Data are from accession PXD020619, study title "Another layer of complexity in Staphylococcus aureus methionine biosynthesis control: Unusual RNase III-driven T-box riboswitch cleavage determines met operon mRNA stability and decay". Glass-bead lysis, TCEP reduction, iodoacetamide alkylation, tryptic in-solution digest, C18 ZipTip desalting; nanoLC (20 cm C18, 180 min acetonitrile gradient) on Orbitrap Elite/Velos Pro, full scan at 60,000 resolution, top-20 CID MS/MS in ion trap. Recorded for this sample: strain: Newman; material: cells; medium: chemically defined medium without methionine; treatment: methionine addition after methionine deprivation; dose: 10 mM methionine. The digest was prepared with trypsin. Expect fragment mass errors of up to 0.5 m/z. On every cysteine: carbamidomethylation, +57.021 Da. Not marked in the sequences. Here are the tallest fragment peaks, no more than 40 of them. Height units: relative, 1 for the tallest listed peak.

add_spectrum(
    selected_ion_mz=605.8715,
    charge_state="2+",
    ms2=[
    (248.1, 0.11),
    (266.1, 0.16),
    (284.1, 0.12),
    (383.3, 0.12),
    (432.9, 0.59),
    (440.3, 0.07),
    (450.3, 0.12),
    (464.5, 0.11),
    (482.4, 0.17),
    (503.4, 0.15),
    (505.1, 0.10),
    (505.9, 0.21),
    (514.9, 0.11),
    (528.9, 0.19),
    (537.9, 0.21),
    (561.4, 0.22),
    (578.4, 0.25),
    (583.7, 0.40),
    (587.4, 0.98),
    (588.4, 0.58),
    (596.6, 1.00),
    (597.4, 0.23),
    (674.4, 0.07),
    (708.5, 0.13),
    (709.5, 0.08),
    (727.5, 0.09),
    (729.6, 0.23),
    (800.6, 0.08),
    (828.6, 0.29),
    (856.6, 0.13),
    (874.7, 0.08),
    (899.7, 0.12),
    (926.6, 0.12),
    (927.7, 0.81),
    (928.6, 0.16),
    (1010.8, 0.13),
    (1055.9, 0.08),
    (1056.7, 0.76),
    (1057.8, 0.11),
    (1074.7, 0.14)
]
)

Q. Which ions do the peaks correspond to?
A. 284.1 [y2 +EK[+8.0142]] | 383.3 [y3 +V] | 482.4 [y4 +V] | 708.5 [y6 +PE] | 874.7 [y7 +R[+10.0083]] | 1010.8 [y8 +K[+8.0142]] | 505.9 [y8(2+)] | 503.4 [b4] | 729.6 [b6 +PE] | 828.6 [b7 +V] | 927.7 [b8 +V] | 1056.7 [b9 +E] | 528.9 [b9(2+)] | 856.6 [y7-H2O] | 800.6 [a7] | 464.5 [b8(2+) or y4-H2O] | 596.6 [prec-H2O(2+)] | 928.6 [b8 iso1] | 1057.8 [b9 iso1]

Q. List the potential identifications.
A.
1. TVK[+8.0142]R[+10.0083]PEVVEK[+8.0142] | secure

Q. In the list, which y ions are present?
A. y2, y3, y4, y6, y7 and y8.

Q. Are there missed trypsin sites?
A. Missed sites: 0.

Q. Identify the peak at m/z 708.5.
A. The signal at m/z 708.5 is annotated y6: the last 6 residues (PEVVEK), charge 1+.